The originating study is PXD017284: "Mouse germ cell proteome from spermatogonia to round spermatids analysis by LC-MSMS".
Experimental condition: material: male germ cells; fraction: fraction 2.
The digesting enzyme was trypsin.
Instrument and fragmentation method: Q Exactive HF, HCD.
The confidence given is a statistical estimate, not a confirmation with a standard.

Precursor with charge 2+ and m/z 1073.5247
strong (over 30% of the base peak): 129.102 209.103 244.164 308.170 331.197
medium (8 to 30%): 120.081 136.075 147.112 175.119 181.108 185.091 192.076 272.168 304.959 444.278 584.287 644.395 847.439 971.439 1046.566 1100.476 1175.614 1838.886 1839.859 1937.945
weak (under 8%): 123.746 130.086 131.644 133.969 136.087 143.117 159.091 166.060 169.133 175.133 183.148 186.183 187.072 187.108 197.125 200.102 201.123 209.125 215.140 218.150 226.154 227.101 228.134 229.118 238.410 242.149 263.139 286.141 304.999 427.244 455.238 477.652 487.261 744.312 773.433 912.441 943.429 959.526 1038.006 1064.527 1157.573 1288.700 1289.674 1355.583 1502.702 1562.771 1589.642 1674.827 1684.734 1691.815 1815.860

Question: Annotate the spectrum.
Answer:
* 147.11 = y(1)
* 244.16 = y(2)
* 331.20 = y(3)
* 444.28 = y(4)
* 644.40 = y(6)
* 773.43 = y(7)
* 959.53 = y(9)
* 1046.57 = y(10)
* 1175.61 = y(11)
* 1288.70 = y(12)
* 1562.77 = y(14)
* 1691.82 = y(15)
* 1838.89 = y(16)
* 1937.95 = y(17)
* 1038.01 = y(18) 2+
* 209.10 = b(2)
* 308.17 = b(3)
* 455.24 = b(4)
* 584.29 = b(5)
* 744.31 = b(6)
* 971.44 = b(8)
* 1100.48 = b(9)
* 1815.86 = b(16)
* 129.10 = y(1)-H2O
* 130.09 = y(1)-NH3
* 226.15 = y(2)-H2O
* 1355.58 = b(12)-H2O
* 1684.73 = b(15)-H2O
* 943.43 = b(17)-NH3 2+
* 181.11 = a(2)
* 427.24 = a(4)
* 1064.53 = prec-H2O 2+
* 185.09 = int SP
* 187.11 = int SV
* 201.12 = int SI
* 228.13 = int NL
* 229.12 = int VE
* 120.08 = Imm-F

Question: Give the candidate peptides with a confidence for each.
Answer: AHVFEC(cam)NLESSVESIISPK (very high, 99%)